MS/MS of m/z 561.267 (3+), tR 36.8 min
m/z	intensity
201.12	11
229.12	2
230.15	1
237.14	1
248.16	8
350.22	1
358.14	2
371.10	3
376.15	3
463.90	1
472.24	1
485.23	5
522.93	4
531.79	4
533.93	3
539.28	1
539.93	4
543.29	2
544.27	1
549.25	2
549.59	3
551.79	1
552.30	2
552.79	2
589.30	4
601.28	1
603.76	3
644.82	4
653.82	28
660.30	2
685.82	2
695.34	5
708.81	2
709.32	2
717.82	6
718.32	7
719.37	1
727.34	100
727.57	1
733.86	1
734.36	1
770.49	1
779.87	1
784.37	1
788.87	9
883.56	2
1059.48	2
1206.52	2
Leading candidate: DIM[+15.9949]EDTIEDKLDTK
Estimated confidence: 99%
Elemental formula: C69H116N16O30S
Monoisotopic mass: 1680.7764 Da
Matched intensity: 81%
Protein match: Syntaxin-binding protein 1 (STXBP1, P61764)
Position in protein: 484-497
Precursor neutral mass: 1680.779 Da
Order not shown by the fragments: T6-K10, T13-K14
Peak annotations: a2 201.12; b2 229.12; y2-H2O 230.15; y2 248.16; b3-H2O 358.14; b3 376.15; DKLD internal 472.24; y12+++ 485.23; y13+++ 522.93; y9++ 531.79; p-CH4SO+++ 539.93; y10++ 589.30; b10++ 603.76; y11-H2O++ 644.82; y11++ 653.82; b11++ 660.30; y12-CH4SO++ 695.34; b12-H2O++ 708.81; b12++ 717.82; b12++ isotope 718.32; y12++ 727.34; b10 1206.52

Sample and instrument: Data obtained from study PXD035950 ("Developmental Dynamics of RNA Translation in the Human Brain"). Species of origin: Homo sapiens. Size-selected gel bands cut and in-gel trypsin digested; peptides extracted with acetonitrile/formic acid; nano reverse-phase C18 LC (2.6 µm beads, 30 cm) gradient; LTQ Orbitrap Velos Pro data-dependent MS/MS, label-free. Recorded for this sample: material: cerebral cortex; time: adult. Peptides were produced with trypsin as the protease. Note that the data were acquired on LTQ Orbitrap Velos with CID fragmentation.